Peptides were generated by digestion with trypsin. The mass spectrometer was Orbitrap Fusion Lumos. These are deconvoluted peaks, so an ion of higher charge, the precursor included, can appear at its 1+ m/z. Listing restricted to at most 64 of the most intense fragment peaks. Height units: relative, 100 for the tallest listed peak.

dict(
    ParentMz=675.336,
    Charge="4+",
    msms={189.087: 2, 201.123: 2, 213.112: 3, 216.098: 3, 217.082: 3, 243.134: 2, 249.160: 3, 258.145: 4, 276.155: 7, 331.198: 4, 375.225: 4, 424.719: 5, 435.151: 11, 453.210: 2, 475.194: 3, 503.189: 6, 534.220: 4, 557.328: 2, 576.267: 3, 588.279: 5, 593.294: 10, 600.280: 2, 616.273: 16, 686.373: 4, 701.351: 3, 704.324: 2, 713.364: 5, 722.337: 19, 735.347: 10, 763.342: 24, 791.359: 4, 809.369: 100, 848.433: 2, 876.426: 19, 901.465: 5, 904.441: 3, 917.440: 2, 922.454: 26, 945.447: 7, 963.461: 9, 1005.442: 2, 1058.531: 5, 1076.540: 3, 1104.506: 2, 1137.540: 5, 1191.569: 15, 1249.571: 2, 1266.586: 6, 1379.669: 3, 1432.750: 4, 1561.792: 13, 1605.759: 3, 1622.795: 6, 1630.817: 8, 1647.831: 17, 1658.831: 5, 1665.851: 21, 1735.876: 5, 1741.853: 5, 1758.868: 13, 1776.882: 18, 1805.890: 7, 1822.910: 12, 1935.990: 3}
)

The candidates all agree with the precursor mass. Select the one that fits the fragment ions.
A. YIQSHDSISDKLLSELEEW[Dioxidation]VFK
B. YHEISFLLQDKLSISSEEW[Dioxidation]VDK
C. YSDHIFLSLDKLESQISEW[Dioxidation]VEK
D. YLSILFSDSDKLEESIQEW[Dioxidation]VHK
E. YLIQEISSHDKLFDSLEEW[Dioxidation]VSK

It's C: YSDHIFLSLDKLESQISEW[Dioxidation]VEK. The number of matched b and y ions is 0 for A, 0 for B, 23 for C, 1 for D and 3 for E.

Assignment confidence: 90%
Peak identities:
| m/z | ion |
|---|---|
| 276.155 | y2 |
| 375.225 | y3 |
| 593.294 | y4 |
| 722.337 | y5 |
| 809.369 | y6 |
| 922.454 | y7 |
| 1137.540 | y9 |
| 1266.586 | y10 |
| 1379.669 | y11 |
| 1622.795 | y13 |
| 1735.876 | y14 |
| 1822.910 | y15 |
| 1935.990 | y16 |
| 503.189 | b4 |
| 616.273 | b5 |
| 763.342 | b6 |
| 876.426 | b7 |
| 963.461 | b8 |
| 1076.540 | b9 |
| 1191.569 | b10 |
| 1432.750 | b12 |
| 1561.792 | b13 |
| 1776.882 | b15 |
| 258.145 | y2-H2O |
| 576.267 | y4-NH3 |
| 704.324 | y5-H2O |
| 791.359 | y6-H2O |
| 904.441 | y7-H2O |
| 1249.571 | y10-NH3 |
| 1605.759 | y13-NH3 |
| 1805.890 | y15-NH3 |
| 945.447 | b8-H2O |
| 1058.531 | b9-H2O |
| 1630.817 | b14-H2O |
| 1758.868 | b15-H2O |
| 475.194 | a4 |
| 588.279 | a5 |
| 735.347 | a6 |
| 848.433 | a7 |
| 189.087 | int. ES-CO |
| 201.123 | int. LS |
| 216.098 | int. SQ |
| 217.082 | int. ES |
| 243.134 | int. LE |
| 435.151 | int. SEW[Dioxidation] |
| 453.210 | int. SDHI |
| 534.220 | int. SEW[Dioxidation]V |